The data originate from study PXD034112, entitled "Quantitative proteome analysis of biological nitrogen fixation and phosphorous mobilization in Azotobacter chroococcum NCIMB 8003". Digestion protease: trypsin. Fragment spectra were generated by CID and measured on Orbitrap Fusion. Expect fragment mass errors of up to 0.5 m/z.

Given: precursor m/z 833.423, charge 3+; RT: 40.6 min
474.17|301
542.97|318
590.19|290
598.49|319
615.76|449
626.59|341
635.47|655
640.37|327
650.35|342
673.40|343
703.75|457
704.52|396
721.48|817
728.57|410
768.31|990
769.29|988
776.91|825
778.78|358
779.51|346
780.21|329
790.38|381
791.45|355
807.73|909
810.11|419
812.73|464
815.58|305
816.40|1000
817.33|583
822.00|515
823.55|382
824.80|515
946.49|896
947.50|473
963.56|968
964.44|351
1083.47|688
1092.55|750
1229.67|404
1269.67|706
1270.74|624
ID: AMDRIFVLHADHEQNASTSTVR
Estimated confidence: high
Runners-up: none
PTMs: none
Calculated monoisotopic mass: 2497.2132 Da
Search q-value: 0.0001
Observed mass: 2497.247 Da
Stretches of unproven order: A1-R4, I5-L8, H9-D11, Q14-N15, S17-R22
What each peak is: 474.17 -> b4, 615.76 -> y11++, 635.47 -> b11++, 650.35 -> y6, 703.75 -> b12++, 721.48 -> y7, 768.31 -> b13++, 776.91 -> y14++, 946.49 -> b8, 947.50 -> b8 isotope, 963.56 -> y9, 964.44 -> y9 isotope, 1092.55 -> y10, 1229.67 -> y11, 1269.67 -> b11, 1270.74 -> b11 isotope